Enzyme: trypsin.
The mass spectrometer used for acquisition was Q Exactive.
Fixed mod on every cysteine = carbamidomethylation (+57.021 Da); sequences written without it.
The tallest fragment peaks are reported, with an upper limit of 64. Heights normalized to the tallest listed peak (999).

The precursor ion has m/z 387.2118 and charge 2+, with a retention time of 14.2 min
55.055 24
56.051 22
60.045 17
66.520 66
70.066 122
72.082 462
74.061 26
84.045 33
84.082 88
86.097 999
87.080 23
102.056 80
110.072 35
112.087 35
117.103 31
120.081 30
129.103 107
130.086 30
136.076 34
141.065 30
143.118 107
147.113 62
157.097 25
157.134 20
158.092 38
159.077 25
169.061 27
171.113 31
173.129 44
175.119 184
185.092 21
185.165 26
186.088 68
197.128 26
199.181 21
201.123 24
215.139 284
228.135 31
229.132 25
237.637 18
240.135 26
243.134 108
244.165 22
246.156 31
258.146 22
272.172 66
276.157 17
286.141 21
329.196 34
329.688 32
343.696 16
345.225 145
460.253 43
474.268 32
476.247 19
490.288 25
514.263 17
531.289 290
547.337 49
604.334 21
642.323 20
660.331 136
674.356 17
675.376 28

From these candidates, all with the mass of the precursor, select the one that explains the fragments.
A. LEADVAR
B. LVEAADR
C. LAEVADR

LEADVAR, option A. Matching the b and y ions to the spectrum gives 7 for A, 2 for B and 3 for C.

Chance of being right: 99%
Ion assignments: 175.119 y1, 246.156 y2, 345.225 y3, 460.253 y4, 531.289 y5, 660.331 y6, 243.134 b2, 158.092 y1-NH3, 229.132 y2-NH3, 514.263 y5-NH3, 642.323 y6-H2O, 215.139 a2, 143.118 int. VA-CO, 171.113 int. VA, 286.141 int. ADV, 72.082 imm V, 84.045 imm E-H2O, 86.097 imm L/I, 102.056 imm E, 112.087 imm R-NH3